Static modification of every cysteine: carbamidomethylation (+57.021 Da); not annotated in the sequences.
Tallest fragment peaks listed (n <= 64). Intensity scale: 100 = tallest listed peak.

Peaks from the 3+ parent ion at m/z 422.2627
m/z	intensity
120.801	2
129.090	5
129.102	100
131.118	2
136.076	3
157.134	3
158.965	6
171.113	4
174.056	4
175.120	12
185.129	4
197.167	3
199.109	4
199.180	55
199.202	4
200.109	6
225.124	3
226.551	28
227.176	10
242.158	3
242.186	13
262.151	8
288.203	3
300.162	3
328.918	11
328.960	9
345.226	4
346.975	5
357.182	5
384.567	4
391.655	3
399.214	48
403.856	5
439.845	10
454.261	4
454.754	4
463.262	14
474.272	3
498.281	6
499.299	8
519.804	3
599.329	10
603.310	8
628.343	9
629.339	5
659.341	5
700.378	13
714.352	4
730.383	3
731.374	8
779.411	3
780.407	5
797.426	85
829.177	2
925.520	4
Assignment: IIIKPTTVHSR - very high, 99%
Modifications: none
Residues whose order the peaks leave open: none
Peak labels: 175.120 [y1]; 262.151 [y2]; 399.214 [y3]; 200.109 [y3^2+]; 498.281 [y4]; 599.329 [y5]; 300.162 [y5^2+]; 700.378 [y6]; 797.426 [y7]; 925.520 [y8]; 463.262 [y8^2+]; 519.804 [y9^2+]; 384.567 [y10^3+]; 227.176 [b2]; 779.411 [y7-18]; 780.407 [y7-17]; 454.261 [y8-18^2+]; 454.754 [y8-17^2+]; 199.180 [a2]; 171.113 [internal-PT-28]; 199.109 [internal-PT]; 242.186 [internal-IK]

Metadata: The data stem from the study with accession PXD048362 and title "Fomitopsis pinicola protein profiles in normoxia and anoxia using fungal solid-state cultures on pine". Source species: Fomitopsis pinicola. Proteolytic enzyme: trypsin. Analysis was carried out on Orbitrap Exploris 480.